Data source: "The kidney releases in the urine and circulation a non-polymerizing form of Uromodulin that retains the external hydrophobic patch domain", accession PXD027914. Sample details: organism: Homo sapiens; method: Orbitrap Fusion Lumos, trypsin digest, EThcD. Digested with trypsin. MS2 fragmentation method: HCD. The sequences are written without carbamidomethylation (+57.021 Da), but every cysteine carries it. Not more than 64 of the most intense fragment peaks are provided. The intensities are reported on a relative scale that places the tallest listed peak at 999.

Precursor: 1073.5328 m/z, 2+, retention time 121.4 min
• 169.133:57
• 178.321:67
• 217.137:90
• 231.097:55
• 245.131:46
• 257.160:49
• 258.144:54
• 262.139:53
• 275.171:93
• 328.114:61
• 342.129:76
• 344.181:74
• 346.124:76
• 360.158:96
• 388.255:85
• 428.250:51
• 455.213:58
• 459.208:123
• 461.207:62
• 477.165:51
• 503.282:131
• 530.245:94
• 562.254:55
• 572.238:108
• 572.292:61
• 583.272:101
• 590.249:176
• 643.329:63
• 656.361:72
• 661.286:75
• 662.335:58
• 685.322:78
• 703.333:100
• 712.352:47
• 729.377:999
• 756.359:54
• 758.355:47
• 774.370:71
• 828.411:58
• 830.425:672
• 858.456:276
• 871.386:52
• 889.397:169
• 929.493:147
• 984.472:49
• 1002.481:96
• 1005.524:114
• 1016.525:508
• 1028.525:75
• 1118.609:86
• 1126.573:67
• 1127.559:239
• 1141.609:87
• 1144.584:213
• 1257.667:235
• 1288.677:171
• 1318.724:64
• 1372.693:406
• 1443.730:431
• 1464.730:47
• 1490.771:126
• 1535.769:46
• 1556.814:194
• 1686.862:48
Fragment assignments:
m/z 217.137: a2
m/z 231.097: int(TE)
m/z 245.131: b2
m/z 257.160: y2-18
m/z 258.144: y2-17
m/z 275.171: y2
m/z 328.114: int(DTE-18)
m/z 342.129: int(PED)
m/z 344.181: int(TEL)
m/z 346.124: int(DTE)
m/z 360.158: b3
m/z 388.255: y3
m/z 428.250: int(LQSV)
m/z 455.213: int(PEDI)
m/z 459.208: int(DTEL)
m/z 461.207: b4
m/z 477.165: int(MDTE)
m/z 503.282: y4
m/z 562.254: a5
m/z 572.238: b5-18
m/z 583.272: int(PEDIQ)
m/z 590.249: b5
m/z 685.322: b6-18
m/z 703.333: b6
m/z 712.352: y6-17
m/z 729.377: y6
m/z 756.359: b7-18
m/z 774.370: b7
m/z 830.425: y7
m/z 871.386: b8-18
m/z 889.397: b8
m/z 929.493: y8
m/z 984.472: b9-18
m/z 1002.481: b9
m/z 1016.525: y9
m/z 1126.573: y10-18
m/z 1127.559: y10-17
m/z 1144.584: y10
m/z 1257.667: y11
m/z 1372.693: y12
m/z 1443.730: y13
m/z 1556.814: y14
Candidate peptides: {"LMDTELADLQSVTPEDIQK": "99%"}
Modified residues: none; Mass error: -0.0 ppm; Intensity explained: 78%; Backbone bonds with an ion: 15 of 18; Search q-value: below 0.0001; Neutral mass: 2145.051 Da; Order not shown by the fragments: L1-M2, P14-E15, Q18-K19